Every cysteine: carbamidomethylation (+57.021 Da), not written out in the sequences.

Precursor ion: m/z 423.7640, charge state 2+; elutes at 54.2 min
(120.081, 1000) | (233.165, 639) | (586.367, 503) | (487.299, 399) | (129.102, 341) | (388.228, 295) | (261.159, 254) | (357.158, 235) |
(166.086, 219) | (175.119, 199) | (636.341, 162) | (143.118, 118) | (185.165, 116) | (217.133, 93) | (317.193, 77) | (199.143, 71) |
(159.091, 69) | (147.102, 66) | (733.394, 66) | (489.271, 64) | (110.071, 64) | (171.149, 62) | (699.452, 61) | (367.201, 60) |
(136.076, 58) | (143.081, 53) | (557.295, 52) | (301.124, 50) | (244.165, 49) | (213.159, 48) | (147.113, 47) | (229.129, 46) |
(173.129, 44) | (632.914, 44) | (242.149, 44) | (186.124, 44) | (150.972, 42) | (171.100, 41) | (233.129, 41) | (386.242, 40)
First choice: FLVVAAAR
P(correct): 99%
Theoretical neutral mass: 845.5123 Da
Mass error: +1.3 ppm
Share of listed intensity explained: 65%
Source protein: Uncharacterized protein (CHLRE_04g228550v5, A0A2K3DUU5)
Protein's organism: Chlamydomonas reinhardtii
Order not shown by the fragments: none
Peaks accounted for:
(120.081, 1000) "immonium F" | (233.165, 639) "a2" | (586.367, 503) "y6" | (487.299, 399) "y5" | (129.102, 341) "?" | (388.228, 295) "y4" | (261.159, 254) "b2" | (357.158, 235) "?" |
(166.086, 219) "?" | (175.119, 199) "y1" | (636.341, 162) "?" | (143.118, 118) "?" | (185.165, 116) "int(LV-CO)" | (217.133, 93) "?" | (317.193, 77) "y3" | (199.143, 71) "int(VV)" |
(159.091, 69) "?" | (147.102, 66) "?" | (733.394, 66) "?" | (489.271, 64) "?" | (110.071, 64) "?" | (171.149, 62) "int(VV-CO)" | (699.452, 61) "y7" | (367.201, 60) "?" |
(136.076, 58) "?" | (143.081, 53) "int(AA)" | (557.295, 52) "?" | (301.124, 50) "?" | (244.165, 49) "?" | (213.159, 48) "int(LV)" | (147.113, 47) "?" | (229.129, 46) "y2-NH3" |
(173.129, 44) "?" | (632.914, 44) "?" | (242.149, 44) "int(VAA)" | (186.124, 44) "?" | (150.972, 42) "?" | (171.100, 41) "?" | (233.129, 41) "?" | (386.242, 40) "?"

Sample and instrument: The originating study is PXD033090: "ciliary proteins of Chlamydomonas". Species of origin: Chlamydomonas reinhardtii. Recorded for this sample: strain: 21gr (CC-1690, mt+); genotype: wild type; material: cilia. Digestion protease: trypsin. Peptides were fragmented with HCD and the spectra were recorded on Q Exactive HF.